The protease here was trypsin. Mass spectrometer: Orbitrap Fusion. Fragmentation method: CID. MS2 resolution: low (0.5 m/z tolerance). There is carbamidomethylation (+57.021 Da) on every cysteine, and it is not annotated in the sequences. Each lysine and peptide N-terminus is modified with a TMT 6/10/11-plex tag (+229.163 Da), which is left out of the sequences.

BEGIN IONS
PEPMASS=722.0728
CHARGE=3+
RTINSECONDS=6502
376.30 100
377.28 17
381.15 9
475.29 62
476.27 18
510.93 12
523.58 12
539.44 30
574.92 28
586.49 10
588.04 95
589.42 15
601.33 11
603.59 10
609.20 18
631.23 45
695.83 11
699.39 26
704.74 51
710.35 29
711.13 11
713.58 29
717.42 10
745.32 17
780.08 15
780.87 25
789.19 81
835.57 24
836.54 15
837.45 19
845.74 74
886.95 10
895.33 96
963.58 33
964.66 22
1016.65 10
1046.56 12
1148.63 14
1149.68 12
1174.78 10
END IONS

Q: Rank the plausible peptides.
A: {"DYTILQGGAGNQELVK": "99%"}

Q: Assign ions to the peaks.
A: 376.30 y(1)+; 377.28 y(1)+ iso1; 475.29 y(2)+; 476.27 y(2)+ iso1; 539.44 b(8)++; 574.92 b(9)++; 601.33 y(10)++; 603.59 b(10)++; 609.20 b(3)+; 699.39 y(4)-H2O+; 717.42 y(4)+; 780.08 b(13)-H2O++; 789.19 b(13)++; 835.57 b(5)+; 836.54 b(5)+ iso1; 845.74 b(14)++ or y(5)+; 895.33 b(15)++; 963.58 b(6)+; 964.66 b(6)+ iso1; 1016.65 y(7)+; 1148.63 b(9)+; 1149.68 b(9)+ iso1

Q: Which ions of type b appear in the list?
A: b3, b5, b6, b8, b9, b10, b13 and b15.

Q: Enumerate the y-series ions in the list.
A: y1, y2, y4, y7 and y10.

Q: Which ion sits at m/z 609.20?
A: The ion b(3)+ accounts for m/z 609.20: the first 3 residues (DYT), charge 1+.